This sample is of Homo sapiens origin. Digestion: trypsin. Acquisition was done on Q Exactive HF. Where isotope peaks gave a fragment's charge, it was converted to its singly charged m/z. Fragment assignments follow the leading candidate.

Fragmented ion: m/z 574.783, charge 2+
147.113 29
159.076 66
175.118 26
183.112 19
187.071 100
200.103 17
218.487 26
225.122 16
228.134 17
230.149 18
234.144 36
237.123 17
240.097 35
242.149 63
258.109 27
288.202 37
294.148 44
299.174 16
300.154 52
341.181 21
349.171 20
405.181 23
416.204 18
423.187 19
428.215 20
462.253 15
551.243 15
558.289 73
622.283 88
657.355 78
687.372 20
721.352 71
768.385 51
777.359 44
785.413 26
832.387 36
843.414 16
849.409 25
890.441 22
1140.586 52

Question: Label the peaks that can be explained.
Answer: 187.071 b2, 622.283 y5, 657.355 y6-CH4SO, 558.289 y5-CH4SO, 721.352 y6, 159.076 a2, 242.149 internal LQ, 300.154 b3, 294.148 y2, 832.387 y7-NH3, 240.097 internal QE-H2O, 147.113 y1, 258.109 internal QE, 785.413 y7-CH4SO, 849.409 y7, 405.181 y3-H2O, 428.215 b4, 423.187 y3, 416.204 y7-H2O²⁺, 230.149 y2-CH4SO, 200.103 internal AQ, 228.134 internal QV, 551.243 y4

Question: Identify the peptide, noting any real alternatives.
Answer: DALQVAQEM(ox)K, probability 0.99

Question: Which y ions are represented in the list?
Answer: y1, y2, y3, y4, y5, y6 and y7.